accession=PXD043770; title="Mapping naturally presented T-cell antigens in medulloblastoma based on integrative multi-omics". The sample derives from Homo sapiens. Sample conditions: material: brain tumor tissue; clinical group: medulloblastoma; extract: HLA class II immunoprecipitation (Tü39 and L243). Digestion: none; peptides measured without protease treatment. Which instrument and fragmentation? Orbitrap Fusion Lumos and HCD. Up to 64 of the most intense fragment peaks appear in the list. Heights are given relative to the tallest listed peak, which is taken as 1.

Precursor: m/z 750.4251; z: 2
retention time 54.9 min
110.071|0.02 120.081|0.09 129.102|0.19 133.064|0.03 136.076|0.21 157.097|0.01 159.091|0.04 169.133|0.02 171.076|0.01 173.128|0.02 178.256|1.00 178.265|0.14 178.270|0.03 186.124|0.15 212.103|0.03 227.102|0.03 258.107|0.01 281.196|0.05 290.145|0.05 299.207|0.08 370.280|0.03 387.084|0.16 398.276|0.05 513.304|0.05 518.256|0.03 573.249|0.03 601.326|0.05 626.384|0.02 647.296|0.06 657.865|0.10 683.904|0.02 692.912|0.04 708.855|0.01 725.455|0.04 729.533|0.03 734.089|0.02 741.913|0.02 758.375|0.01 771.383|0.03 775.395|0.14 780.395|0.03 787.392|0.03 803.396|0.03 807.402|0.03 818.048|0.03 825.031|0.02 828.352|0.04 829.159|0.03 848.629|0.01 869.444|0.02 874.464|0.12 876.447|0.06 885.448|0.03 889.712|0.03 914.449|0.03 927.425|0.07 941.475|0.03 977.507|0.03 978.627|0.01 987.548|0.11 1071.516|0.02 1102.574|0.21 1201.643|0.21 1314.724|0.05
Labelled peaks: y2 +RD (290.15); y4 +LD (518.26); y5 +E (647.30); y6 +K (775.40); y7 +V (874.46); y8 +L (987.55); y9 +D (1102.57); y10 +V (1201.64); y10++ (601.33); y11 +I (1314.72); y11++ (657.87); b2 +GK (186.12); b3 +I (299.21); b4 +V (398.28); b5 +D (513.30); b6 +L (626.38); b7 +V (725.46); b12++ (683.90); y6-NH3 (758.38); b3-H2O (281.20); a4 (370.28); precursor-NH3++ (741.91)
Top hit: GKIVDLVKELDRD
Match confidence: 99%
Precursor mass error: +0.1 ppm | Cleavages seen: 10 of 12 | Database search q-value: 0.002 | Protein: Alpha-1-antitrypsin (SERPINA1, P01009) | Protein positions: 191-203 | Neutral mass: 1498.836 Da